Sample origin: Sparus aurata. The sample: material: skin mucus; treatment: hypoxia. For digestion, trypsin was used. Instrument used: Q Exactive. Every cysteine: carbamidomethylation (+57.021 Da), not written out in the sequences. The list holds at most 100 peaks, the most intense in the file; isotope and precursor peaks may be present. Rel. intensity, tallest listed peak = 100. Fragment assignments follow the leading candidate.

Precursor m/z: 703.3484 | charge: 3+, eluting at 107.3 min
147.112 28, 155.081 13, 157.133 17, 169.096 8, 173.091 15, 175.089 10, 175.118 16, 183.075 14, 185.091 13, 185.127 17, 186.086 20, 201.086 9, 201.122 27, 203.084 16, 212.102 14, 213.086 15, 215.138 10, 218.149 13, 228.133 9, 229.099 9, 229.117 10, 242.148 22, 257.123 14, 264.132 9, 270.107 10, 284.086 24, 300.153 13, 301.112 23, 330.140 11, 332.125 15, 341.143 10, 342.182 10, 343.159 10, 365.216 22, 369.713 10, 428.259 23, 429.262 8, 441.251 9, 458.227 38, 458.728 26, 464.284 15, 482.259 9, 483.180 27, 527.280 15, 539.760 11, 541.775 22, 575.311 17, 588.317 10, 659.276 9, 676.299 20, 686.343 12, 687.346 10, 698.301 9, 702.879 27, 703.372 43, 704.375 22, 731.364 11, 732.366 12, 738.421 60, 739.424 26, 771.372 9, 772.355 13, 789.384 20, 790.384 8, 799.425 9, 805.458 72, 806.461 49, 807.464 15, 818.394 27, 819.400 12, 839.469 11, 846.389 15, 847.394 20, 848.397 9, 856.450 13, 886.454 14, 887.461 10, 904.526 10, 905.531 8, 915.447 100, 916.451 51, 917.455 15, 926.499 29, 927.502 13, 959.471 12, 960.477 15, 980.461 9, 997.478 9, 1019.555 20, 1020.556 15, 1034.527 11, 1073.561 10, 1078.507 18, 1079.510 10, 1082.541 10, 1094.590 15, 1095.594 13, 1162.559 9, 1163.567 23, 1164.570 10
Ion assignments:
m/z 147.112: y1
m/z 218.149: y2
m/z 575.311: y6
m/z 818.394: y9
m/z 915.447: y10
m/z 458.227: y10++
m/z 1078.507: y11
m/z 539.760: y11++
m/z 330.140: b3
m/z 676.299: b6
m/z 789.384: b7
m/z 201.122: y2-NH3
m/z 686.343: y8-NH3
m/z 659.276: b6-NH3
m/z 771.372: b7-H2O
m/z 772.355: b7-NH3
m/z 270.107: internal PDG
m/z 341.143: internal PDGA
m/z 458.728: y10++ 13C
m/z 687.346: y8-NH3 13C
m/z 790.384: b7 13C
m/z 819.400: y9 13C
m/z 916.451: y10 13C
m/z 917.455: y10 13C2
m/z 1079.510: y11 13C
Top hit: NSQFQALLQYPDGASAQAAK
Posterior probability: 0.99
Modified residues: none
Molecular formula: C92H142N26O31
Theoretical neutral mass: 2107.0334 Da
Error: -4.8 ppm
Explained intensity: 30%
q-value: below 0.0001
Protein match: Polypyrimidine tract-binding protein 1 (PTBP1, A0A671UKX6)
Organism: Sparus aurata
Measured neutral mass: 2107.023 Da
Order not fixed by the main ion series: N1-Q3, F4-A6, L8-Q9, D12-A14, S15-A18